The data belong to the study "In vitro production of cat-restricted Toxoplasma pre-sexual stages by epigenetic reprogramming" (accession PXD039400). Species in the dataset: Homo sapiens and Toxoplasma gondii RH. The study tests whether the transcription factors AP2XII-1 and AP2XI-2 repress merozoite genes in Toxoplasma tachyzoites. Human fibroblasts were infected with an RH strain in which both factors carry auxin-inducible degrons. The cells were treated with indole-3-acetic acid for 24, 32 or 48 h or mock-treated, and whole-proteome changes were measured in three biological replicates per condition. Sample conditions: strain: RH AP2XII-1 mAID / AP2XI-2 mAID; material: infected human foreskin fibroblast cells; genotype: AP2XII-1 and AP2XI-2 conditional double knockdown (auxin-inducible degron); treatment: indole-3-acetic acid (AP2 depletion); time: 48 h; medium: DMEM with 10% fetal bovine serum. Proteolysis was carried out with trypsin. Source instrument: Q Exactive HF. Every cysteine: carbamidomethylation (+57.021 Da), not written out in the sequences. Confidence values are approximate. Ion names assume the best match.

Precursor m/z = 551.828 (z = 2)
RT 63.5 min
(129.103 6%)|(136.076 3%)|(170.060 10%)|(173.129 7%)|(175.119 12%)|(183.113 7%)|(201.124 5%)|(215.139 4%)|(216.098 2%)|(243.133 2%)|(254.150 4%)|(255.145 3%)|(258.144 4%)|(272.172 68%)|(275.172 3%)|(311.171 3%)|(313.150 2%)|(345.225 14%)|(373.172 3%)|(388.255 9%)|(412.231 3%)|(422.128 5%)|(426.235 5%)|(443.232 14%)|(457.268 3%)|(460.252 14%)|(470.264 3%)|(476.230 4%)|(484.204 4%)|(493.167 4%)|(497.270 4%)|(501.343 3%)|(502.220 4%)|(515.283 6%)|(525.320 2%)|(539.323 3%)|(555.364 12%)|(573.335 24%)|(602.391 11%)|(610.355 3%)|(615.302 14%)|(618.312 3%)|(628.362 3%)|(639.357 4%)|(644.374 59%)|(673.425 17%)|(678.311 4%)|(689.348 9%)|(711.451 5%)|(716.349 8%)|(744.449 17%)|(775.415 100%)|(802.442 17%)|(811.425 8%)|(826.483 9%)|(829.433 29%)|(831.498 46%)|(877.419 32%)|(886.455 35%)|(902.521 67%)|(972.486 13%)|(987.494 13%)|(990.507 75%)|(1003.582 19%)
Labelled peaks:
275.17  y2 +QK
388.26  y3 +L
501.34  y4 +L
602.39  y5 +T
673.43  y6 +A
744.45  y7 +A
831.50  y8 +S
902.52  y9 +A
1003.58  y10 +T
201.12  b2 +VT
129.10  y1-H2O
258.14  y2-NH3
183.11  b2-H2O
254.15  b3-H2O
173.13  a2
Plausible peptides:
1. VTASAATLLQK (99%)
Modifications: none | Formula: C48H87N13O16 | Calculated monoisotopic mass: 1101.6394 Da | Intensity explained: 25% | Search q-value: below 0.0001 | Protein: 60S acidic ribosomal protein P0 (BN1205_071330, A0A0F7VC17) | Precursor neutral mass: 1101.641 Da | Stretches of unproven order: Q10-K11